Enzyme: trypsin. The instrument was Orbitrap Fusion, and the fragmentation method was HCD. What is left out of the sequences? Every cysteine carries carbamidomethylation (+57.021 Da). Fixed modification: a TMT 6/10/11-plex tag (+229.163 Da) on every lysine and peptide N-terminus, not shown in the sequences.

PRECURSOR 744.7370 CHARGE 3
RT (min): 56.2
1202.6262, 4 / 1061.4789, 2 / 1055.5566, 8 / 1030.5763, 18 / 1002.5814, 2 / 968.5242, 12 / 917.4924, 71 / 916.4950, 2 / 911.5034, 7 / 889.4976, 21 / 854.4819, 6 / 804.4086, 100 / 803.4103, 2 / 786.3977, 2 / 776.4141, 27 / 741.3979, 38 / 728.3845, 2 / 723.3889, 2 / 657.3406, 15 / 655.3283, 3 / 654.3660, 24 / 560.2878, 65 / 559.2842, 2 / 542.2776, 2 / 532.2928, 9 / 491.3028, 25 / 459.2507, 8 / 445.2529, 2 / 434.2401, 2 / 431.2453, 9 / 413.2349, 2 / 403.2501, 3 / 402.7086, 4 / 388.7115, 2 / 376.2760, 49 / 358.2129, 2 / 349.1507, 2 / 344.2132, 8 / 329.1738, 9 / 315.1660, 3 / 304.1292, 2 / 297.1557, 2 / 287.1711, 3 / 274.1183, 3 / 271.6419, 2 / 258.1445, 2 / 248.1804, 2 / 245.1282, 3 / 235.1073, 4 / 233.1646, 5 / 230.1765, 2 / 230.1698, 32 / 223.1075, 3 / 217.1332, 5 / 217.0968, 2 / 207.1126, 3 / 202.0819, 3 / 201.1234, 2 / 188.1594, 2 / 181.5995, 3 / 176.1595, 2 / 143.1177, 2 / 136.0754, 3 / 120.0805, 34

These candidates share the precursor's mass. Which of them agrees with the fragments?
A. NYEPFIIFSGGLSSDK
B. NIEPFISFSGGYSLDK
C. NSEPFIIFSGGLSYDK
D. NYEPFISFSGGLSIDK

Final answer: C, NSEPFIIFSGGLSYDK. Matches (b and y ions) = 3 for A, 9 for B, 16 for C and 3 for D.

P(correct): 99%
Assigned peaks: 376.2760 [y1+] | 491.3028 [y2+] | 654.3660 [y3+] | 741.3979 [y4+] | 854.4819 [y5+] | 911.5034 [y6+] | 968.5242 [y7+] | 1055.5566 [y8+] | 1202.6262 [y9+] | 344.2132 [b1+] | 431.2453 [b2+] | 560.2878 [b3+] | 657.3406 [b4+] | 804.4086 [b5+] | 917.4924 [b6+] | 1030.5763 [b7+] | 723.3889 [y4-H2O+] | 413.2349 [b2-H2O+] | 542.2776 [b3-H2O+] | 786.3977 [b5-H2O+] | 403.2501 [a2+] | 532.2928 [a3+] | 776.4141 [a5+] | 889.4976 [a6+] | 1002.5814 [a7+] | 201.1234 [internal-LS] | 202.0819 [internal-SGG] | 207.1126 [internal-FS-CO] | 217.0968 [internal-FS-H2O] | 217.1332 [internal-PF-CO] | 235.1073 [internal-FS] | 245.1282 [internal-PF] | 258.1445 [internal-GLS] | 315.1660 [internal-SGGL] | 349.1507 [internal-FSGG] | 358.2129 [internal-PFI] | 120.0805 [F immonium] | 136.0754 [Y immonium] | 230.1698 [cleaved tag]